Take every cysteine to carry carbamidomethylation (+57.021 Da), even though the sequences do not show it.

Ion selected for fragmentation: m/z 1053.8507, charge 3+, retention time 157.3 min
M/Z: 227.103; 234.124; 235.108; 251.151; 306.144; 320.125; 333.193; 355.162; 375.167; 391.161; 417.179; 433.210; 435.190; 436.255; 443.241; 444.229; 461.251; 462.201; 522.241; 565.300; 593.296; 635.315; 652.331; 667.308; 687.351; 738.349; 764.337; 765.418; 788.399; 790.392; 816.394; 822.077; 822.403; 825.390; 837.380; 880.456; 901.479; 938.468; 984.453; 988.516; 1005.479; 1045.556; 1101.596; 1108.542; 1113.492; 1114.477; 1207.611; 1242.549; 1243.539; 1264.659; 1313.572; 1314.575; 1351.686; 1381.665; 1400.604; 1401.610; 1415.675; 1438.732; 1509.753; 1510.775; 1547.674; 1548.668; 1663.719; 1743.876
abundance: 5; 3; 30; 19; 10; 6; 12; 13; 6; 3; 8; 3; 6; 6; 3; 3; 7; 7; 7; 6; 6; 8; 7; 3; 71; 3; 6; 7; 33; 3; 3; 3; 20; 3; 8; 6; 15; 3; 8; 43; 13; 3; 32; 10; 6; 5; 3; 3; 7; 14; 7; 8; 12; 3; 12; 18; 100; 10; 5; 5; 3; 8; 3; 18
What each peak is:
333.193 y(2)
461.251 y(3)
687.351 y(5)
788.399 y(6)
901.479 y(7)
988.516 y(8)
1101.596 y(9)
1264.659 y(10)
1351.686 y(11)
1438.732 y(12)
1509.753 y(13)
1743.876 y(15)
1415.675 y(25)++
790.392 b(14)++
443.241 y(3)-H2O
444.229 y(3)-NH3
227.103 internal PE
235.108 internal YA
306.144 internal YAA
355.162 internal PEQ
Match: VETTTPSKQSN[+0.9840]NKYAASSYLSLTPEQWK
Estimated confidence: unlikely, 30%
Not ruled out: VETTTPSKQSNN[+0.9840]KYAASSYLSLTPEQWK (unlikely, 25%); VETTTPSKQ[+0.9840]SNNKYAASSYLSLTPEQWK (unlikely, 25%); VETTTPSKQSNNKYAASSYLSLTPEQWK selected as M+1 (unlikely, 5%)
Precursor neutral mass: 3158.530 Da
Likely interfering peptide: EGEQNFSAEEFSDISEMR, 2+, precursor 1052.95. Ions: y(5) 635.315, y(7) 837.380, y(8) 984.453, y(9) 1113.492, y(11) 1313.572, y(12) 1400.604, y(13) 1547.674

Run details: This sample is of Homo sapiens origin. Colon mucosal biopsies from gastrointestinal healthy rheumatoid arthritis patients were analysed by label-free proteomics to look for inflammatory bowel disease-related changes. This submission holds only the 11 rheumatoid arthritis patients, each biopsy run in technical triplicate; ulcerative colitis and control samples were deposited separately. Experimental condition: material: colon mucosa biopsy; clinical group: rheumatoid arthritis, gastrointestinal healthy; method: label-free LC-MS/MS, Q Exactive Plus, positive DDA. Fragmentation | HCD.